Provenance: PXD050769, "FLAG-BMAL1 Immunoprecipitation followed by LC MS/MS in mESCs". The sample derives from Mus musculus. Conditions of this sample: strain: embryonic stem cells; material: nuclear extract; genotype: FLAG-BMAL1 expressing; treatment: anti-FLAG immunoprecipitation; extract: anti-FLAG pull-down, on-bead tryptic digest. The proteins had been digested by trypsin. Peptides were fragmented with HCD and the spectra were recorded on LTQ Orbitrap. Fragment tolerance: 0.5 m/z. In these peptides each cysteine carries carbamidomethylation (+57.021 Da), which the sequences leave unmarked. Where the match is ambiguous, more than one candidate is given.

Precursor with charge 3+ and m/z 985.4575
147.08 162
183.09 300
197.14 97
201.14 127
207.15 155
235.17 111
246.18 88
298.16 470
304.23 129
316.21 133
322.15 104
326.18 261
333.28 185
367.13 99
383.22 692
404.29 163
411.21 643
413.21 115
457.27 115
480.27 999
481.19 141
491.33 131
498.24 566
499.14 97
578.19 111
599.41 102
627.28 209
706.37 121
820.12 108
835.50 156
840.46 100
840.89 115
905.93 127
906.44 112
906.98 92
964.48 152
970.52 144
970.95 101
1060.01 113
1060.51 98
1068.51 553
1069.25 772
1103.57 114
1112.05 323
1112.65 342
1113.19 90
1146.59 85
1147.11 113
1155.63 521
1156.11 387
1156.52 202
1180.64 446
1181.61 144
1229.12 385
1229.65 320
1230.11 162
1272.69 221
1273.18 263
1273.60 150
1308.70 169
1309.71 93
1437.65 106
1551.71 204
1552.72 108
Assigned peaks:
  480.27 b5-H2O or y13(3+)
  383.22 a4
  411.21 b4
  498.24 b5
  1068.51 y19(2+)
  1155.63 y21(2+)
  298.16 b3
  1180.64 y11
  1229.12 y22(2+)
  1112.05 y20(2+)
  183.09 b2
  1272.69 y23(2+)
  627.28 b6-H2O
  1551.71 y14
  333.28 y3
  1308.70 y12
  404.29 y4
  147.08 y1
  835.50 y8
  964.48 y9
  970.52 y17(2+)
  1181.61 y11 13C
  316.21 y3-NH3
  491.33 y5
  905.93 y16(2+)
  706.37 y7
  840.89 y15(2+)
  820.12 y22(3+)
  1552.72 y14 13C
  1437.65 y13
  1060.51 b19(2+)
  499.14 b5 13C
  1309.71 y12 13C
  246.18 y2
  1146.59 y21-H2O(2+)
Sequence: (-17.03)-QADLSFSSPVEMKNEKSEEEQSSASVK - 0.99
Modified residues: cyclisation to pyroglutamate on the N-terminus; Formula: C123H196N32O50S; Calculated monoisotopic mass: 2953.3499 Da; Precursor error: +0.3 ppm; Cleavages seen: 22 of 26; Protein's organism: Mus musculus; Neutral mass: 2953.351 Da